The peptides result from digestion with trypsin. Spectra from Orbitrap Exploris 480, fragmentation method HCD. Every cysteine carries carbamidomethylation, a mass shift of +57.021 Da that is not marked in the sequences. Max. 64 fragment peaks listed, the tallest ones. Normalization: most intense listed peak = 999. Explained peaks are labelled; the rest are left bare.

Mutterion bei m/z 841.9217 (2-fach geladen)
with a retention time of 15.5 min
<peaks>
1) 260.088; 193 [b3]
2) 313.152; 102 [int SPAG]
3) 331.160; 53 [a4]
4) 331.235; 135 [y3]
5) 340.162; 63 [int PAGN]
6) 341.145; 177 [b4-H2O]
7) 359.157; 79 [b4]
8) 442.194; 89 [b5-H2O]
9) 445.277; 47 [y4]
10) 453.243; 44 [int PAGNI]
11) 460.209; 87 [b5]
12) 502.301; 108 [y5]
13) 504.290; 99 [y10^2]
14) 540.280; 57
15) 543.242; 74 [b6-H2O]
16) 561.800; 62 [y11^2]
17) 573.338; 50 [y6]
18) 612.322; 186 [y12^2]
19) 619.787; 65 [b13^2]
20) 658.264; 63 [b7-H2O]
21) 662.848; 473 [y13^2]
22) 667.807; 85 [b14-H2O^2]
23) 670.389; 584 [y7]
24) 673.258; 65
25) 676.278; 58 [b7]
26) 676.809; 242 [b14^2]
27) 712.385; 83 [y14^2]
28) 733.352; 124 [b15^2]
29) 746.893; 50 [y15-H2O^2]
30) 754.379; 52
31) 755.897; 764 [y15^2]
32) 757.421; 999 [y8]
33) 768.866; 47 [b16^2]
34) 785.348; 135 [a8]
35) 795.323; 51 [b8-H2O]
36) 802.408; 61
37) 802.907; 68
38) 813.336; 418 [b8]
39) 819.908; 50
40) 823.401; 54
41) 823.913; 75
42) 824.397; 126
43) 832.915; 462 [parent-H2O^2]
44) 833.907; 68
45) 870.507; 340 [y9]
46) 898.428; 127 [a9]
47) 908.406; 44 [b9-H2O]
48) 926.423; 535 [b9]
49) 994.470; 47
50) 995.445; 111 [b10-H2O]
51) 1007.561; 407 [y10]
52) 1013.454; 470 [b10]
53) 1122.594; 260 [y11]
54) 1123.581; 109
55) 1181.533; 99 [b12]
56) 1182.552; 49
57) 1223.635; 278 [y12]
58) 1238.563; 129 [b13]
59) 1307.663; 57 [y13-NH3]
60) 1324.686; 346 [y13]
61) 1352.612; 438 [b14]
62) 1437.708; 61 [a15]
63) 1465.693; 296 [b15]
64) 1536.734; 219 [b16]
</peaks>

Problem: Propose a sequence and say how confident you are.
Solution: GDSVTTDHISPAGNIAK (confident, 99%)